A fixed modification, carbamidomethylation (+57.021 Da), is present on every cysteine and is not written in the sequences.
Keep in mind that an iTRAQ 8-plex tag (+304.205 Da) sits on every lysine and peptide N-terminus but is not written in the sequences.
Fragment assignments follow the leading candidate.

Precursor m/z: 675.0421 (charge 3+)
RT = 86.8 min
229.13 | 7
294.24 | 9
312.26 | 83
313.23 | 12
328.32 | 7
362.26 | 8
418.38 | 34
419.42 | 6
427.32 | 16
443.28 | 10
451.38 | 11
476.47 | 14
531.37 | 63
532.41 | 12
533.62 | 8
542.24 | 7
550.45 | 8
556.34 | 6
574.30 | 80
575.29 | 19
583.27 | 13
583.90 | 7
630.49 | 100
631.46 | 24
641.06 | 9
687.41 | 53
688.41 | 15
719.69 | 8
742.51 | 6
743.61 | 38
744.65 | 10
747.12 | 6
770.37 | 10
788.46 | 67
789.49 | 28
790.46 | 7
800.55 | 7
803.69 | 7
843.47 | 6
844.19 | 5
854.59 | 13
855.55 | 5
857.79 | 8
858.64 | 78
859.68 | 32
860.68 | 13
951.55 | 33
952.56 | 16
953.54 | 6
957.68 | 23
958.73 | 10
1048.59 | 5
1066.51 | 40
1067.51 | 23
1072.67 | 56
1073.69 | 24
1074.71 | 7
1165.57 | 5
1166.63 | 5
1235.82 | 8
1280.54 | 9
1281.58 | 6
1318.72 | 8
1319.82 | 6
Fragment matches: 294.24 is y2-H2O, 312.26 is y2, 418.38 is b1, 419.42 is b1 iso1, 427.32 is y3, 476.47 is y7^2, 531.37 is b2, 532.41 is b2 iso1, 556.34 is y4-H2O, 574.30 is y4, 575.29 is y4 iso1, 583.27 is y9^2, 630.49 is b3, 631.46 is b3 iso1, 641.06 is y10^2, 687.41 is y5, 688.41 is y5 iso1, 743.61 is b4, 744.65 is b4 iso1, 747.12 is y12^2, 770.37 is y6-H2O, 788.46 is y6, 789.49 is y6 iso1, 803.69 is y13^2, 858.64 is b5, 859.68 is b5 iso1, 951.55 is y7, 952.56 is y7 iso1, 957.68 is b6, 958.73 is b6 iso1, 1048.59 is y8-H2O, 1066.51 is y8, 1067.51 is y8 iso1, 1072.67 is b7, 1073.69 is b7 iso1, 1165.57 is y9, 1235.82 is b8, 1280.54 is y10, 1281.58 is y10 iso1, 1318.72 is b9-H2O, 1319.82 is b9-H2O iso1
Possible peptides:
- LLVLDVDYTLFDHR (very high)
Calculated mass: 2022.1093 Da | Mass error: -2.4 ppm | Explained intensity: 86% | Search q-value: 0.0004 | Source protein: Ubiquitin-like domain-containing CTD phosphatase 1 (Ublcp1, Q5FWT7) | Location: 139-152 | Precursor neutral mass: 2022.104 Da | Order not fixed by the main ion series: H13-R14

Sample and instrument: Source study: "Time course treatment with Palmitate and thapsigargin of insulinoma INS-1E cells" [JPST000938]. The sample under study is from Rattus rattus. Experimental condition: material: INS-1E insulinoma cells; strain: INS-1E. The proteins underwent trypsin digestion. Acquired on LTQ Orbitrap Velos with CID. Expect fragment mass errors of up to 0.5 m/z.